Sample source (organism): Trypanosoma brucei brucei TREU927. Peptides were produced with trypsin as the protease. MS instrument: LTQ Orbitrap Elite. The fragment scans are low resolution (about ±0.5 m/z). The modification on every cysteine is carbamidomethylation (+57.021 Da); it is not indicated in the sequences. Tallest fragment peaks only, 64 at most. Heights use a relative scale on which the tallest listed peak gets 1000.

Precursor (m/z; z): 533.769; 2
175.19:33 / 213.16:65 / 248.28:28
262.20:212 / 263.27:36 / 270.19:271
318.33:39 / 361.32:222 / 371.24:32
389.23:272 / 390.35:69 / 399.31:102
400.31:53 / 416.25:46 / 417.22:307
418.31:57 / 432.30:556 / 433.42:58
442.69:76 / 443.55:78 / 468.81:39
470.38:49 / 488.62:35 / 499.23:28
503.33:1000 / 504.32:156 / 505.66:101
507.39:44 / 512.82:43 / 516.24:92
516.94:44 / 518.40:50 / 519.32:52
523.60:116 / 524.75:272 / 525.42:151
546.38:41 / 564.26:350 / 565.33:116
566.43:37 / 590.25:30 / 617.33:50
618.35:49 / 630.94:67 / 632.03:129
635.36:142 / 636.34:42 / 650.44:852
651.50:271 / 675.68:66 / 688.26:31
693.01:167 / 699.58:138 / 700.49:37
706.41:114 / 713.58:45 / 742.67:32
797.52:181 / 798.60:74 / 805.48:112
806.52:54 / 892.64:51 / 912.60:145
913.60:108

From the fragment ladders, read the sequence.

The precursor is at m/z 533.769, its charge is 2+, and its neutral mass is 1065.523 Da.

y series from the C-terminal end, starting value H2O + H+ (19.018):
y1 175.19: +156.17 = R
y2 262.20: +87.01 = S
y3 361.32: +99.12 = V
y4 432.30: +70.98 = A
y5 503.33: +71.03 = A
y6 650.44: +147.11 = F
y7 797.52: +147.08 = F
y8 912.60: +115.08 = D
Step from the final y ion to the whole peptide (MH+): 153.93 = perhaps G + P (order unknown)

b series, N-terminal residue first, counted from a proton (1.007):
b? 270.19: +269.18 = perhaps L/I + R (order unknown)
b? 417.22: +147.03 = F
b? 564.26: +147.04 = F
b? 635.36: +71.10 = A
b? 706.41: +71.05 = A
b? 805.48: +99.07 = V
b? 892.64: +87.16 = S
Remainder from the last b ion to MH+ minus water: 155.88 = R

These steps get as far as [153.93 Da]DFFAAVSR, leaving the gaps open.

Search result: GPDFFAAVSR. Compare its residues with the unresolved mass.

153.93 = GP (calculated 154.074)
Whole peptide: calculated 1065.524 Da, measured 1065.523.

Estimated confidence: 99%
Ion assignments:
503.33,y5
650.44,y6
432.30,y4
564.26,b5
417.22,b4
389.23,a4
524.75,precursor-H2O(2+)
651.50,y6 M+1
270.19,b3
361.32,y3
262.20,y2
797.52,y7
504.32,y5 M+1
912.60,y8
635.36,b6
565.33,b5 M+1
706.41,b7
805.48,b8
913.60,y8 M+1
399.31,b4-H2O or y7(2+)
505.66,y9(2+)
798.60,y7 M+1
433.42,y4 M+1
418.31,b4 M+1
806.52,b8 M+1
892.64,b9
617.33,b6-H2O
636.34,b6 M+1
546.38,b5-H2O
175.19,y1